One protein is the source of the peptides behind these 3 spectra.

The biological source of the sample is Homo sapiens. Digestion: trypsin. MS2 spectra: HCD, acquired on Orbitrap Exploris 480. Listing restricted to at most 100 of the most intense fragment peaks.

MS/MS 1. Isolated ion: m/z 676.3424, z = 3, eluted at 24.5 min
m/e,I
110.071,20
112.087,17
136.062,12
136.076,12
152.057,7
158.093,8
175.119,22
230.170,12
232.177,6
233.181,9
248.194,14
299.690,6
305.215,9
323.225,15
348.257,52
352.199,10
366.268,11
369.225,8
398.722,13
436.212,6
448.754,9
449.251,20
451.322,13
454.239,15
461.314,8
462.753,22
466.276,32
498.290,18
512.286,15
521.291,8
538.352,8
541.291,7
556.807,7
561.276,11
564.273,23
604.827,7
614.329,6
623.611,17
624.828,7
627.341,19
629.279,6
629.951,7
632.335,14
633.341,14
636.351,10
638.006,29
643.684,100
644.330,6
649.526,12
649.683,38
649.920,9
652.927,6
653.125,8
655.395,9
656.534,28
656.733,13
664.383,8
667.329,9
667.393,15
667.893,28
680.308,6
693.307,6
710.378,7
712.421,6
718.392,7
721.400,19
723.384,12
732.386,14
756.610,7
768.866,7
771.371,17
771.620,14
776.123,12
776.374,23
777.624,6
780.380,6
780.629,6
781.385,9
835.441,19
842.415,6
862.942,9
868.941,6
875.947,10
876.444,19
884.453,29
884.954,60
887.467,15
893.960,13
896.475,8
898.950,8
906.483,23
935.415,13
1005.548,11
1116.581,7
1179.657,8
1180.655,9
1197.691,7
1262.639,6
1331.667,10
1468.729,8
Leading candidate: [TMTpro]-RHS[Phospho]EQVANGPTPPPR [confident, 99%]
Assigned peaks:
- 175.119: y1
- 369.225: y3
- 466.276: y4
- 664.383: y6
- 721.400: y7
- 835.441: y8
- 906.483: y9
- 1005.548: y10
- 1262.639: y12
- 461.314: b1
- 299.690: b2++
- 561.276: b6++
- 781.385: b11++
- 158.093: y1-NH3
- 352.199: y3-NH3
- 449.251: y4-NH3
- 1116.581: y11-NH3
- 1331.667: y13-H3PO4
- 1468.729: y14-H3PO4
- 667.393: b3-H3PO4
- 398.722: b4-H3PO4++
- 462.753: b5-H3PO4++
- 512.286: b6-H3PO4++
- 604.827: b8-H3PO4++
- 633.341: b9-H3PO4++
- 732.386: b11-H3PO4++
- 643.684: p-H3PO4+++
- 110.071: imm H
- 112.087: imm R-NH3
- 305.215: intact tag

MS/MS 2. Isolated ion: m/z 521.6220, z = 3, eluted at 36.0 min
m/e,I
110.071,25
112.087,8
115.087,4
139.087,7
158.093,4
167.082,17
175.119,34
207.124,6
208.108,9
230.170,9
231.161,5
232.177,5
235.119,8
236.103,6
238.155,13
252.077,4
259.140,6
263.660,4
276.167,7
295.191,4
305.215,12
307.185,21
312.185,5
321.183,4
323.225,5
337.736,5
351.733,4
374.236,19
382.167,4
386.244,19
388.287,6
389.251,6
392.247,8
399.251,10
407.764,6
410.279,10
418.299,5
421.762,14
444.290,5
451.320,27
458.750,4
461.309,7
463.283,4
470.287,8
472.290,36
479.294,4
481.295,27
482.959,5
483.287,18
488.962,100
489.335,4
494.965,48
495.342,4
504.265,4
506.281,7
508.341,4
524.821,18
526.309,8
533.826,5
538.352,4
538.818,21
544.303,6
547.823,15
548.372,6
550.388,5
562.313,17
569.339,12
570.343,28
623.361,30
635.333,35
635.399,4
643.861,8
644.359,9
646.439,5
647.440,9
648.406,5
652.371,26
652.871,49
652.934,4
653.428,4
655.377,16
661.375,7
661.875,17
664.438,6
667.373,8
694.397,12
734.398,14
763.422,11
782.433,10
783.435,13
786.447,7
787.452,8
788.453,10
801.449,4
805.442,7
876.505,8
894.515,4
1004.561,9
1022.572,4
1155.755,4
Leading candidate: [TMTpro]-RQLS[Phospho]APHITR [confident, 99%]
Assigned peaks:
- 175.119: y1
- 276.167: y2
- 389.251: y3
- 526.309: y4
- 263.660: y4++
- 623.361: y5
- 312.185: y5++
- 694.397: y6
- 231.161: b1++
- 295.191: b2++
- 351.733: b3++
- 158.093: y1-NH3
- 259.140: y2-NH3
- 763.422: y7-H3PO4
- 876.505: y8-H3PO4
- 1004.561: y9-H3PO4
- 386.244: b4-H3PO4++
- 421.762: b5-H3PO4++
- 470.287: b6-H3PO4++
- 538.818: b7-H3PO4++
- 488.962: p-H3PO4+++
- 110.071: imm H
- 112.087: imm R-NH3
- 305.215: intact tag

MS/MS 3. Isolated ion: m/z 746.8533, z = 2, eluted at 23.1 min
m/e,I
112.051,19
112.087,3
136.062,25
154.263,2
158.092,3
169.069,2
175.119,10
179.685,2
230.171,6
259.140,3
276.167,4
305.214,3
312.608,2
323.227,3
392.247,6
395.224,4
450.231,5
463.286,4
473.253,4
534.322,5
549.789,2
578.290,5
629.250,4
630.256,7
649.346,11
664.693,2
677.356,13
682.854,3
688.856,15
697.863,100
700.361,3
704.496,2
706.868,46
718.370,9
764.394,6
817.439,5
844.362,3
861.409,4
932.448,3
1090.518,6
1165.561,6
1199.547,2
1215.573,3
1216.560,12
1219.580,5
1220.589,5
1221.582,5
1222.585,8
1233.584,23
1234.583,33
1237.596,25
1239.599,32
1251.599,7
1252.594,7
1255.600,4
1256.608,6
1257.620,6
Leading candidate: [TMTpro]-SAADS[Phospho]VQSSTR [confident, 99%]
Assigned peaks:
- 175.119: y1
- 276.167: y2
- 450.231: y4
- 578.290: y5
- 677.356: y6
- 844.362: y7
- 392.247: b1
- 463.286: b2
- 534.322: b3
- 649.346: b4
- 158.092: y1-NH3
- 259.140: y2-NH3
- 861.409: y8-H3PO4
- 932.448: y9-H3PO4
- 718.370: b5-H3PO4
- 817.439: b6-H3PO4
- 697.863: p-H3PO4++
- 112.087: imm R-NH3
- 305.214: intact tag

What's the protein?
Protein FAM83G (FAM83G, A6ND36).

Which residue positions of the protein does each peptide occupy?
RHSEQVANGPTPPPR (632-646), RQLSAPHITR (647-656), SAADSVQSSTR (722-732).

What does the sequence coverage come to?
That is 36 of 823 residues, so 4%.